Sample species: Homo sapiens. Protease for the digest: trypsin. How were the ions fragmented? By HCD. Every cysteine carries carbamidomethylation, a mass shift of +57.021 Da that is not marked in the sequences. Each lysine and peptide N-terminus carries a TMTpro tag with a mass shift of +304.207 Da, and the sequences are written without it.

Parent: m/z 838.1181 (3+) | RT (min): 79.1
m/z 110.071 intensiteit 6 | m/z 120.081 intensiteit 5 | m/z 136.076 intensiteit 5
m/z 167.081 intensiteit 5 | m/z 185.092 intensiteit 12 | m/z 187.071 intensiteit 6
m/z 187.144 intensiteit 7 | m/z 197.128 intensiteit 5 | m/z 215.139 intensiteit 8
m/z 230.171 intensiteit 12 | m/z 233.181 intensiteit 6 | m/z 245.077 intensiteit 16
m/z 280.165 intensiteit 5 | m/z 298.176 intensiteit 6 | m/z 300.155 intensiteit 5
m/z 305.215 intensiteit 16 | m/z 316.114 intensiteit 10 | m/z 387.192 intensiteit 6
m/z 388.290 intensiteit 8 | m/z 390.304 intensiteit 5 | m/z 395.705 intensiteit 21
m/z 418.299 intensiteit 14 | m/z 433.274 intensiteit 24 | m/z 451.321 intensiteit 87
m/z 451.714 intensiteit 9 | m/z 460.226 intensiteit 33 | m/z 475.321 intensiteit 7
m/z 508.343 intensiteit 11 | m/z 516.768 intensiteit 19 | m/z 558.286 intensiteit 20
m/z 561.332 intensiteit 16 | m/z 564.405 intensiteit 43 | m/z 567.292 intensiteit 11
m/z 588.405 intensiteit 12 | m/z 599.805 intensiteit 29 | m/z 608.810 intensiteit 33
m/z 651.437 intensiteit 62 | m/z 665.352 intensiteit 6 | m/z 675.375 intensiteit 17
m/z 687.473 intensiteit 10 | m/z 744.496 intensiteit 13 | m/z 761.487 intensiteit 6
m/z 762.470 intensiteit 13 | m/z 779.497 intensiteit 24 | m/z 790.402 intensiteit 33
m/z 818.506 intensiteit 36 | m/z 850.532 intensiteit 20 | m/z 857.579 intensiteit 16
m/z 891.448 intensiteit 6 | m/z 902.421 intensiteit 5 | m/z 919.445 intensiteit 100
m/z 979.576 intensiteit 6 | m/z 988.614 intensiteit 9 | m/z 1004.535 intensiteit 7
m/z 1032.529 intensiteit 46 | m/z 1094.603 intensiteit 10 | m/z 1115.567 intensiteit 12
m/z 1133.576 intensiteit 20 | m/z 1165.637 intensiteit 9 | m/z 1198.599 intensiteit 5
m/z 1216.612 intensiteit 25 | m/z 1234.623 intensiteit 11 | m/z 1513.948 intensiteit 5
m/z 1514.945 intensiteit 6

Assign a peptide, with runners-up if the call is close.
QQNDELTTLADEAQSLK, near certain

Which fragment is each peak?
| m/z | ion |
|---|---|
| 187.071 | int. AD |
| 187.144 | int. LT-CO |
| 197.128 | int. LT-H2O |
| 215.139 | int. LT |
| 245.077 | int. DE |
| 300.155 | int. LAD |
| 305.215 | cleaved tag |
| 316.114 | int. ADE |
| 433.274 | b1 |
| 451.321 | y1 |
| 561.332 | b2 |
| 564.405 | y2 |
| 651.437 | y3 |
| 675.375 | b3 |
| 761.487 | y4-H2O |
| 762.470 | y4-NH3 |
| 779.497 | y4 |
| 790.402 | b4 |
| 850.532 | y5 |
| 891.448 | a5 |
| 902.421 | b5-NH3 |
| 919.445 | b5 |
| 979.576 | y6 |
| 1004.535 | a6 |
| 1032.529 | b6 |
| 1094.603 | y7 |
| 1115.567 | b7-H2O |
| 1133.576 | b7 |
| 1165.637 | y8 |
| 1216.612 | b8-H2O |
| 1234.623 | b8 |

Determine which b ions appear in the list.
b1, b2, b3, b4, b5, b6, b7 and b8.

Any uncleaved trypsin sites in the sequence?
There are none.

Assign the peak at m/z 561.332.
That peak, m/z 561.332, is b2: the first 2 residues (QQ), charge 1+.

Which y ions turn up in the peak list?
y1, y2, y3, y4, y5, y6, y7 and y8.